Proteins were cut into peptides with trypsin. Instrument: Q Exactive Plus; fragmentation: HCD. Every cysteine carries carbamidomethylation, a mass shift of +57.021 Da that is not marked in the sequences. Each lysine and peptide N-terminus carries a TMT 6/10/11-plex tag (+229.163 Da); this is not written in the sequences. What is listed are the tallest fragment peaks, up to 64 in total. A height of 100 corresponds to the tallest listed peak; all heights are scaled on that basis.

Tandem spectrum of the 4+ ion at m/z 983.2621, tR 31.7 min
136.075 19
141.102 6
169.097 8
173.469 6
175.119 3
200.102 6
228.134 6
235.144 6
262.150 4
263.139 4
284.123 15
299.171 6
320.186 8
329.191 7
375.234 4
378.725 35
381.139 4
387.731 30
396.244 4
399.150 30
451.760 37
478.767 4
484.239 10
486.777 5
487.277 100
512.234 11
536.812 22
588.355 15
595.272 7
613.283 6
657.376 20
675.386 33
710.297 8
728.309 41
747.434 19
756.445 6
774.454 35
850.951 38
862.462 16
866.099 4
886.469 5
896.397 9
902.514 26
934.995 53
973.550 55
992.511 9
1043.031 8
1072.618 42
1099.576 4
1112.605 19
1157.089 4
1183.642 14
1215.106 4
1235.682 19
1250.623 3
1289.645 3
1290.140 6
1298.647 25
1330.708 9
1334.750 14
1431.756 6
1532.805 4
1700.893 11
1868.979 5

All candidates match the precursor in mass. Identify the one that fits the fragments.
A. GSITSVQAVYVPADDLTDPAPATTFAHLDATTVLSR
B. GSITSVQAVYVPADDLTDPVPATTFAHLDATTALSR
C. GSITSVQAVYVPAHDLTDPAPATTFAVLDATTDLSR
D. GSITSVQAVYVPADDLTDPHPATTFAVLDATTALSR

Choice A, GSITSVQAVYVPADDLTDPAPATTFAHLDATTVLSR. Matched fragment ions of the b and y series: 29 for A, 20 for B, 13 for C and 20 for D.

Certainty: 0.99
Ions assigned:
136.08: Y immonium
141.10: internal PA-CO
169.10: internal PA
175.12: y1
200.10: internal QA
228.13: internal VQ
235.14: internal VY-CO
262.15: y2
263.14: internal VY
284.12: internal PAD
299.17: internal VQA
375.23: y3
399.15: internal PADD
512.23: internal PADDL
588.36: b4
613.28: internal PADDLT
657.38: b5-H2O
675.39: b5
747.43: y7
756.45: b6-H2O
774.45: b6
850.95: y16++
862.46: y8
866.10: y25+++
886.47: y17++
902.51: b7
935.00: y18++
973.55: b8
992.51: y19++
1043.03: y20++
1072.62: b9
1099.58: y21++
1112.61: y10
1157.09: y22++
1183.64: y11
1235.68: b10
1289.65: y25-H2O++
1290.14: y25-NH3++
1298.65: y25++
1330.71: y12
1334.75: b11
1431.76: y13
1532.81: y14
1700.89: y16
1868.98: y18